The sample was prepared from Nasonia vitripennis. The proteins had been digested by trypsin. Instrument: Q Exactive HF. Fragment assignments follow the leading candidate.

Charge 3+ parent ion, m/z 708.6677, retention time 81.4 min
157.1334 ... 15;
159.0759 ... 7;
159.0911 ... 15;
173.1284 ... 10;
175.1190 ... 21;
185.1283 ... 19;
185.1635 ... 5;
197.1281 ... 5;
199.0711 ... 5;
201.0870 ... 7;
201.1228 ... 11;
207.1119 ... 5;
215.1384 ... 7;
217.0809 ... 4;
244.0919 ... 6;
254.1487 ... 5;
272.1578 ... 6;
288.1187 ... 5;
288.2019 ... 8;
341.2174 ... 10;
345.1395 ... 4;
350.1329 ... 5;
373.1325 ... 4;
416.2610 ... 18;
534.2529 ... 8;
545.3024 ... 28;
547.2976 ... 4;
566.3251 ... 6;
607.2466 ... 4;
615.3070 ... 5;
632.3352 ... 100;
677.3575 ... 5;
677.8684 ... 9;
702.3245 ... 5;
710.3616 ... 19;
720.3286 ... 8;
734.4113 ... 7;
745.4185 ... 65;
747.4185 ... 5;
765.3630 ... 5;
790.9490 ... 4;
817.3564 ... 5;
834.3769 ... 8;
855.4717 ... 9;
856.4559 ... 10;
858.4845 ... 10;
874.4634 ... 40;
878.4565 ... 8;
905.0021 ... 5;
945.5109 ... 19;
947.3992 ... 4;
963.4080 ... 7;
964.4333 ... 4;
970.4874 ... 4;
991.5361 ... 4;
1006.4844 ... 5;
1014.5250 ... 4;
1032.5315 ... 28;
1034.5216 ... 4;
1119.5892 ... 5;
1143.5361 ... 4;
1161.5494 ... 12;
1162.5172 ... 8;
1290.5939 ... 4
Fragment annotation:
175.1190 → y_1
288.2019 → y_2
416.2610 → y_3
545.3024 → y_4
632.3352 → y_5
745.4185 → y_6
874.4634 → y_7
1032.5315 → y_9
185.1283 → b_2
272.1578 → b_3
534.2529 → b_5
720.3286 → b_6
834.3769 → b_7
963.4080 → b_8
615.3070 → y_5-NH3
856.4559 → y_7-H2O
1014.5250 → y_9-H2O
254.1487 → b_3-H2O
702.3245 → b_6-H2O
817.3564 → b_7-NH3
157.1334 → a_2
159.0759 → internal-AS
173.1284 → internal-LS-CO
199.0711 → internal-ES-H2O
201.0870 → internal-AE
201.1228 → internal-LS
217.0809 → internal-ES
244.0919 → internal-NE
288.1187 → internal-ESA
345.1395 → internal-SEQ
350.1329 → internal-SFD
373.1325 → internal-NEE
159.0911 → W immonium
Rank 1: IASFDWNEESAELSEQLR, secure
Molecular formula: C92H138N24O34 | Monoisotopic mass: 2122.9807 Da | Precursor error: +0.3 ppm | Intensity explained: 70% | Observed mass: 2122.981 Da